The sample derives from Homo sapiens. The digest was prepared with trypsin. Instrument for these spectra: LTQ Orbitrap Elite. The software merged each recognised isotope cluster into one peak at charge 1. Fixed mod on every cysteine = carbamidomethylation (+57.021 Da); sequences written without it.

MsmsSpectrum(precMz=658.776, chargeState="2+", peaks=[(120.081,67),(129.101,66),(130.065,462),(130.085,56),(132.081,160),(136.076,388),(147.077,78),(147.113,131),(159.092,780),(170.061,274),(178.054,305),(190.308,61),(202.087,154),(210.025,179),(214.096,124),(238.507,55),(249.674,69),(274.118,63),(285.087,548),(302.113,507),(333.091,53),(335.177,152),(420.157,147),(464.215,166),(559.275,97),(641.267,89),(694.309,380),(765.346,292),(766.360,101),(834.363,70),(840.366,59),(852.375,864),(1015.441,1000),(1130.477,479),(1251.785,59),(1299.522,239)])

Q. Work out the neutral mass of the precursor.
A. First m/z − 1.00728, then × 2: 1315.537 Da.

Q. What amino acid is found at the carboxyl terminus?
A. Lysine, symbol K.

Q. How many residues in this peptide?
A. It has 11 residues.

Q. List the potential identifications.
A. WDYSATEEGMK (confident, 99%)

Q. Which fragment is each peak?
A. 147.113 = y1 | 335.177 = y3 | 464.215 = y4 | 694.309 = y6 | 765.346 = y7 | 852.375 = y8 | 1015.441 = y9 | 1130.477 = y10 | 302.113 = b2 | 129.101 = y1-H2O | 130.085 = y1-NH3 | 834.363 = y8-H2O | 274.118 = a2 | 136.076 = imm(Y) | 159.092 = imm(W)

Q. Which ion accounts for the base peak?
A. The peak at m/z 1015.441 belongs to y9, i.e. the last 9 residues (YSATEEGMK), charge 1+.

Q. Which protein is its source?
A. Lariat debranching enzyme (DBR1, Q9UK59), residues 315 to 325.

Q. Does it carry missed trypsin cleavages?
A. No, none.